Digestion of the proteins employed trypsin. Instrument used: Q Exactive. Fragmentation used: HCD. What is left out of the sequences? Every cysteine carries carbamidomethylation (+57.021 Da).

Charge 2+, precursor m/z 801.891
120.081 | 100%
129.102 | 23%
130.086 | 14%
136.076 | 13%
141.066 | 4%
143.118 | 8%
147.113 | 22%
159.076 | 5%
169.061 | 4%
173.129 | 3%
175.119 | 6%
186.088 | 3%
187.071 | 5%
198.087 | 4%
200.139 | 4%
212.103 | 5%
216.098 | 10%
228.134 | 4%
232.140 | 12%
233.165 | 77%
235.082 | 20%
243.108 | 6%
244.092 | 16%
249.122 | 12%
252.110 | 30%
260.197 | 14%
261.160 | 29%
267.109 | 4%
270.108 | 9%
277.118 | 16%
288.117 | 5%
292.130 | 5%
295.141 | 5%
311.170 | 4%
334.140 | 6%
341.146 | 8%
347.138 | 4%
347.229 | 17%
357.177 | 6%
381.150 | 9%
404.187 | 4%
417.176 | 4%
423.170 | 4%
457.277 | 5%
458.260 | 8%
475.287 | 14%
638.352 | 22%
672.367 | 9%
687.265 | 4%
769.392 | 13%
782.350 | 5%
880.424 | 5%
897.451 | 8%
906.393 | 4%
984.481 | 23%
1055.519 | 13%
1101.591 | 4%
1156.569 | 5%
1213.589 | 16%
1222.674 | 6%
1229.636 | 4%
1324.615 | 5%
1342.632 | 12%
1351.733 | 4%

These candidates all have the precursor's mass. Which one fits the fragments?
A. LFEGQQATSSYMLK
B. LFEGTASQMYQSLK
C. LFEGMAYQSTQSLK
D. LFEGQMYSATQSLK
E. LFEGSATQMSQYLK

LFEGTASQMYQSLK, option B. Matched b and y ions by option: 6 for A, 13 for B, 8 for C, 9 for D and 9 for E.

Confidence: highly likely, 90%
Ion assignments: 147.113: y1, 260.197: y2, 347.229: y3, 475.287: y4, 638.352: y5, 769.392: y6, 897.451: y7, 984.481: y8, 1055.519: y9, 1156.569: y10, 1213.589: y11, 1342.632: y12, 261.160: b2, 129.102: y1-H2O, 130.086: y1-NH3, 457.277: y4-H2O, 458.260: y4-NH3, 880.424: y7-NH3, 1324.615: y12-H2O, 233.165: a2, 141.066: internal GT-H2O, 159.076: internal GT, 169.061: internal EG-H2O, 187.071: internal EG, 198.087: internal SQ-H2O, 216.098: internal SQ, 249.122: internal FE-CO, 270.108: internal EGT-H2O, 277.118: internal FE, 288.117: internal EGT, 292.130: internal YQ, 334.140: internal FEG, 347.138: internal SQM, 423.170: internal QMY, 120.081: immonium F, 136.076: immonium Y